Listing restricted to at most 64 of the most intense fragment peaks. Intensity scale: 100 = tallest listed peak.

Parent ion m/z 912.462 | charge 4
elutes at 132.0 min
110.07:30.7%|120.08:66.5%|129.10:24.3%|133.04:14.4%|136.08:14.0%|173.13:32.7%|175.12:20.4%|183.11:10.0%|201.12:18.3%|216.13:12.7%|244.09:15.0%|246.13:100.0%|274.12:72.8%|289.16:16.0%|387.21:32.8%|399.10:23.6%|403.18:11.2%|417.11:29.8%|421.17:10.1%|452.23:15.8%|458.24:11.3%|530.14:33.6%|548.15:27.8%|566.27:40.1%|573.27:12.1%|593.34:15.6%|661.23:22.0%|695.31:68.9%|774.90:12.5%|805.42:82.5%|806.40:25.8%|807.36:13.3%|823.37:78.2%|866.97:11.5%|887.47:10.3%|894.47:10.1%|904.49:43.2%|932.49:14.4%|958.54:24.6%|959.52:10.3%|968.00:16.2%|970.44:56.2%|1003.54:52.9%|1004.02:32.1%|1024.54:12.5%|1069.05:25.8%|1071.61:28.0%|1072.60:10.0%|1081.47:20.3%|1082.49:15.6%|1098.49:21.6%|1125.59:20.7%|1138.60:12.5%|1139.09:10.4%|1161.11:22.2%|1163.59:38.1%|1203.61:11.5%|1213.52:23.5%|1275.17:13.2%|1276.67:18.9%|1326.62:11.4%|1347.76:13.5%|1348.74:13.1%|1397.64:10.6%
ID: C(cam)LIADFSKPEAPLEIHLAMLALDQFQENYNR
Chance of being right: 0.90
Formula: C163H252N42O49S2 | Monoisotopic mass: 3645.7960 Da | Intensity explained: 57% | Backbone bonds with an ion: 18 of 30 | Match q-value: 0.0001 | Protein: Ubiquitin-like modifier-activating enzyme 6 (Uba6, Q8C7R4) | Location: 311-341
Annotated peaks: a2 246.13, y6 823.37, b2 274.12, y5 695.31, imm(F) 120.08, y7 970.44, b18²⁺ 1003.54, y4 566.27, b3 387.21, imm(H) 110.07, b19²⁺ 1069.05, y9 1213.52, b21²⁺ 1161.11, y8 1098.49, b20²⁺ 1125.59, y1 175.12, y8-NH3 1081.47, b17²⁺ 968.00, y2 289.16, y3 452.23, int(DQ) 244.09, a1 133.04, imm(Y) 136.08, b23²⁺ 1275.17, int(SK) 216.13, b5 573.27, y10 1326.62, b4 458.24, y6-H2O²⁺ 403.18, y11 1397.64, int(ADFS) 421.17

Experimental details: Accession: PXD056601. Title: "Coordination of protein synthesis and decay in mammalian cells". Biological source: Mus musculus. Proteolytic enzyme: trypsin. Instrument = Orbitrap Exploris 480; fragmentation = HCD.